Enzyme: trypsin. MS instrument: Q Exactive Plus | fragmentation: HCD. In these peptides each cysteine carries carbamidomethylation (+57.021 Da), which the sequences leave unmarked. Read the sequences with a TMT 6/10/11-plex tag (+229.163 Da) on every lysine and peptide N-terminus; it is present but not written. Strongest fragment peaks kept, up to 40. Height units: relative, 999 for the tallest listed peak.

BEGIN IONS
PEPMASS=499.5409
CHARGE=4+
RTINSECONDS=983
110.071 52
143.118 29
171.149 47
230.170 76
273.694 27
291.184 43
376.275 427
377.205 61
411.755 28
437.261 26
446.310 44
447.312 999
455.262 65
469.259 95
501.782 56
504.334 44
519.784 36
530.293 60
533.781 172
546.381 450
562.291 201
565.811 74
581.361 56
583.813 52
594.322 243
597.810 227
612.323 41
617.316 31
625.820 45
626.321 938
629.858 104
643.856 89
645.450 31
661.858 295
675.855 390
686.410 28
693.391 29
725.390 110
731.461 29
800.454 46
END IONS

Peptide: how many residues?
It has 16 residues.

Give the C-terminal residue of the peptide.
It is lysine (K).

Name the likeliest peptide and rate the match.
M(ox)PLVGGHEGAGVVVAK [near certain, 99%]

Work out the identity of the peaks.
110.071: immonium H
230.170: cleaved tag
273.694: y3^2+
376.275: y1
377.205: b1
447.312: y2
469.259: b7^2+
533.781: b8^2+
546.381: y3
562.291: b9^2+
597.810: b10^2+
617.316: b11-H2O^2+
626.321: b11^2+
645.450: y4
675.855: b12^2+
686.410: b4
725.390: b13^2+
800.454: b6

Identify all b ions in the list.
b1, b4, b6, b7, b8, b9, b10, b11, b12 and b13.

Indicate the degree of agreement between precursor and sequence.
-2.2 ppm, based on a calculated m/z of 499.5420.

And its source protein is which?
alcohol dehydrogenase (CTHT_0004620, G0RXX4, Chaetomium thermophilum), residues 64 to 79.

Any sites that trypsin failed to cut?
No site was missed.